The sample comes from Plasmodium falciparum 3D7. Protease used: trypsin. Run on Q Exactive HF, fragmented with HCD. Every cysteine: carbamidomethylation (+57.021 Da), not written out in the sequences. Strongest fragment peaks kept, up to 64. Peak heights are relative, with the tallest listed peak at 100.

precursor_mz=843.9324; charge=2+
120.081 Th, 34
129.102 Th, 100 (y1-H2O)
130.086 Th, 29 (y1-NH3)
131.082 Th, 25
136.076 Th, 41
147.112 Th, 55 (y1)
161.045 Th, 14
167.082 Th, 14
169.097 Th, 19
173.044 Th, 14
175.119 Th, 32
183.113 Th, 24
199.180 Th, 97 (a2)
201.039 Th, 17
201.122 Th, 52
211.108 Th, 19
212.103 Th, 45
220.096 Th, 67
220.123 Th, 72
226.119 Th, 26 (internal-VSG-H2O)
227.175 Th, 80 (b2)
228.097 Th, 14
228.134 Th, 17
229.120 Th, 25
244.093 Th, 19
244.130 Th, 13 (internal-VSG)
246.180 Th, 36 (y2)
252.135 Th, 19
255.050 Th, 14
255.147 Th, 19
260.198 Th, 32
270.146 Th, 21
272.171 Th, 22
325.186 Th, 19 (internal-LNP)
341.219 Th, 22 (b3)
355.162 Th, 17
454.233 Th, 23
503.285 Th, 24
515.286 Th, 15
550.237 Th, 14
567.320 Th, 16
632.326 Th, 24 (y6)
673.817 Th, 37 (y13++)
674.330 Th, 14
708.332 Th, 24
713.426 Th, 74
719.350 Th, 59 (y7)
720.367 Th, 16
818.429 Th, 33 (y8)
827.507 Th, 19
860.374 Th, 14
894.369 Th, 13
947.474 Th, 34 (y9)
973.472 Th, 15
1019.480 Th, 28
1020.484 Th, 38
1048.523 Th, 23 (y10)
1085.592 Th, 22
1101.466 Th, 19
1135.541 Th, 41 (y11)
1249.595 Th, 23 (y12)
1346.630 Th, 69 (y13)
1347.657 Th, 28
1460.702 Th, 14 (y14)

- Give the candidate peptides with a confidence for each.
  LLNPNSTEVSGVDDVK
Est. probability: 99%
Also possible: none close

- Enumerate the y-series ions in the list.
  y1, y2, y6, y7, y8, y9, y10, y11, y12, y13 and y14.

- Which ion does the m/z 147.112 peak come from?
  The signal at m/z 147.112 is annotated y1: the last residue (K), charge 1+.

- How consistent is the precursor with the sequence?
  The theoretical m/z is 843.9309, which gives an error of +1.8 ppm.

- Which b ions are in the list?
  b2 and b3.